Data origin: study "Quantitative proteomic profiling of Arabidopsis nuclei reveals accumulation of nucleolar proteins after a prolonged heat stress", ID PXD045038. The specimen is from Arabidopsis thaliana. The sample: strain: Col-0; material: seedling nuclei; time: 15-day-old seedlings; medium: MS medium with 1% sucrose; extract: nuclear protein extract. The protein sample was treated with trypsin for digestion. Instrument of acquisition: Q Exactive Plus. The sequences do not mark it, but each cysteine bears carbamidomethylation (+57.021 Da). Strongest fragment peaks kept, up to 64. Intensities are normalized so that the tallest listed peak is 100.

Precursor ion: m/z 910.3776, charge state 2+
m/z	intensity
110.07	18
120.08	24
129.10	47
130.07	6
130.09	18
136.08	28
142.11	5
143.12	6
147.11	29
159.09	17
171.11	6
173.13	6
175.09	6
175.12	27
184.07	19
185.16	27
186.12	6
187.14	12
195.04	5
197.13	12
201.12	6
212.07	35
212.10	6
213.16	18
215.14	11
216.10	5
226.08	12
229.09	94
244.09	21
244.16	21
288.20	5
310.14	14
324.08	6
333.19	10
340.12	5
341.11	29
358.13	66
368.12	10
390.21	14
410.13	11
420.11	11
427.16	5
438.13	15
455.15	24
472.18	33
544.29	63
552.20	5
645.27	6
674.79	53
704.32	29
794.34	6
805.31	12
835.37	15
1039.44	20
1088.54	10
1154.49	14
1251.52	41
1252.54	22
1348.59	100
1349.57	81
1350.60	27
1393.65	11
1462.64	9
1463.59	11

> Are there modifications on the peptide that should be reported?
Negative.

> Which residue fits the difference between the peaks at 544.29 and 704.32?
Between the peaks lies a gap of 160.03, matching cysteine (C) with carbamidomethylation, for which the residue mass is 160.03.

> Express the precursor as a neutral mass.
Applying (m/z − 1.00728) × 2 yields 1818.741 Da.

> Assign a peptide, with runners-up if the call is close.
NNENPPDGFMCPGGWK 0.99

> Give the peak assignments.
1348.59 y12, 229.09 b2, 358.13 b3, 544.29 y5, 674.79 y12++, 129.10 y1-H2O, 1251.52 y11, 212.07 b2-NH3, 472.18 b4, 147.11 y1, 341.11 b3-NH3, 704.32 y6, 455.15 b4-NH3, 120.08 F immonium, 244.09 int. NE, 1039.44 y9, 130.09 y1-NH3, 159.09 W immonium, 835.37 y7, 1154.49 y10, 390.21 y3, 310.14 int. PPD, 226.08 int. NE-H2O, 333.19 y2, 1462.64 y13, 212.10 int. NP, 645.27 int. PPDGFM, 216.10 int. NE-CO, 340.12 b3-H2O, 552.20 b5-NH3

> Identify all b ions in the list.
b2, b3 and b4.

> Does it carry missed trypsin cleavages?
Zero.